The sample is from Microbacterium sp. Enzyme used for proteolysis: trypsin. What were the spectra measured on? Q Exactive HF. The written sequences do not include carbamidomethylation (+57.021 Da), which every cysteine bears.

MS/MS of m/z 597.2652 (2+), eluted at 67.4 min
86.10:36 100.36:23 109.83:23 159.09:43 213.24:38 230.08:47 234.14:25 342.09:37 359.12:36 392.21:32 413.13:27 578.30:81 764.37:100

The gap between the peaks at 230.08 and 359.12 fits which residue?
The gap amounts to 129.04; the matching residue is glutamate (E) at residue mass 129.04.

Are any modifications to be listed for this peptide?
None to report.

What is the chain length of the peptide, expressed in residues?
The peptide has 10 residues.

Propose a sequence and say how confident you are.
DNEAWWASSK
Estimated probability: 99%
Close rivals: -

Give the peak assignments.
* 159.09 = W immonium
* 230.08 = b2
* 234.14 = y2
* 342.09 = b3-NH3
* 359.12 = b3
* 392.21 = y4
* 413.13 = b4-NH3
* 578.30 = y5
* 764.37 = y6

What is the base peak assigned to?
The peak at m/z 764.37 is the ion y6, which here means the last 6 residues (WWASSK), charge 1+.